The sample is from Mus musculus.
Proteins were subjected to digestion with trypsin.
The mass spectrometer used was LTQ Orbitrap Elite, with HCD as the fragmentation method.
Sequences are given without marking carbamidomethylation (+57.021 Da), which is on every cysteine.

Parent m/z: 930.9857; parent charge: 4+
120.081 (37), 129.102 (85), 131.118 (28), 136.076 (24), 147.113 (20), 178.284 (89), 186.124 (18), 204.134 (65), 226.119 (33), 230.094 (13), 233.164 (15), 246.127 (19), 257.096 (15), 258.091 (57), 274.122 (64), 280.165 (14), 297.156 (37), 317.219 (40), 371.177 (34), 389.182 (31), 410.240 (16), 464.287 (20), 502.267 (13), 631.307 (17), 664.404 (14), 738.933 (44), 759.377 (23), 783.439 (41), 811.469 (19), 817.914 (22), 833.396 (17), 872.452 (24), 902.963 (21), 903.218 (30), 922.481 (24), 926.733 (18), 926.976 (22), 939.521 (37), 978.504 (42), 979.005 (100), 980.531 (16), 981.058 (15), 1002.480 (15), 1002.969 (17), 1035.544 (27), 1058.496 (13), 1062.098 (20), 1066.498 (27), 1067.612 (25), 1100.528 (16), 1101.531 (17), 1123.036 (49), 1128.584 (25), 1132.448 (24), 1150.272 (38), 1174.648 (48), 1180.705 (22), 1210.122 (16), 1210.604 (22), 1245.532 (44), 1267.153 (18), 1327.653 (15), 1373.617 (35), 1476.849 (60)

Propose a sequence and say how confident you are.
LCYNSNHENLKPQYLEQLPAQLKQFSLFLGK
Est. probability: 99%
Other contenders: none

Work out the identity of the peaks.
147.113  y1
204.134  y2
317.219  y3
464.287  y4
664.404  y6
811.469  y7
939.521  y8
1067.612  y9
1180.705  y10
1476.849  y13
738.933  y13 2+
1062.098  y18 2+
1174.648  y20 2+
783.439  y20 3+
274.122  b2
1132.448  b9
1245.532  b10
1373.617  b11
1066.498  b17 2+
1123.036  b18 2+
1327.653  b22 2+
129.102  y1-H2O
186.124  y2-H2O
246.127  a2
926.733  precursor-NH3 4+
226.119  int PQ
297.156  int PAQ
389.182  int PQY
410.240  int QLPA
502.267  int PQYL
631.307  int PQYLE
120.081  F immonium
136.076  Y immonium
926.976  precursor-NH3 4+ M+1

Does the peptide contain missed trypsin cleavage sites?
1 skipped, after K23.